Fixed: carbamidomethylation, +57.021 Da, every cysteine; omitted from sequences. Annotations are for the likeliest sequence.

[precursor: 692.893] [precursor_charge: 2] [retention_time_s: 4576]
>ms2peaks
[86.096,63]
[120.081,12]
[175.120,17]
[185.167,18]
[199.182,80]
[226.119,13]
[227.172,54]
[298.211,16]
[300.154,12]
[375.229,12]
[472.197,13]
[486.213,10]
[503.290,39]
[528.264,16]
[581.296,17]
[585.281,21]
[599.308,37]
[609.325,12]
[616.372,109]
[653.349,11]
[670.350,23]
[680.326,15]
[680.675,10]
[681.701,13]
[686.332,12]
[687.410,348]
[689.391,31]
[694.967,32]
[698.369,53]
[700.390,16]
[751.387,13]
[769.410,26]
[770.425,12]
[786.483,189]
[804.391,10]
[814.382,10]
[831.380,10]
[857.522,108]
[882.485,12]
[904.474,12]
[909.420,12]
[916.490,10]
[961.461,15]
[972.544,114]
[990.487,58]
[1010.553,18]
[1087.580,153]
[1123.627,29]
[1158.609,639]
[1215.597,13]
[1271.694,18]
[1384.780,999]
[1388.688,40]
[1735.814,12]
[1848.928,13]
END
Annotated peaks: 175.120 (y1), 375.229 (y3), 503.290 (y4), 616.372 (y5), 687.410 (y6), 786.483 (y7), 857.522 (y8), 972.544 (y9), 1087.580 (y10), 1158.609 (y11), 1271.694 (y12), 227.172 (b2), 298.211 (b3), 528.264 (b5), 599.308 (b6), 698.369 (b7), 769.410 (b8), 882.485 (b9), 1010.553 (b10), 1123.627 (b11), 581.296 (b6-H2O), 751.387 (b8-H2O), 199.182 (a2), 1384.780 (p), 300.154 (internal LAD), 86.096 (L/I immonium)
Candidate peptides:
1) LLADDAVALQLSR | almost certain
Modified residues: none
Molecular formula: C60H105N17O20
Monoisotopic mass: 1383.7722 Da
Explained intensity: 87%
Bond coverage: 12 of 12
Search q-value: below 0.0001
Observed mass: 1383.771 Da
Stretches of unproven order: none

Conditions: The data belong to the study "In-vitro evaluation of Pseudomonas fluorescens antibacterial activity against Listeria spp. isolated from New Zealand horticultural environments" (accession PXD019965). The biological material was derived from Pseudomonas fluorescens. Proteolysis: trypsin. Measured on TripleTOF 6600.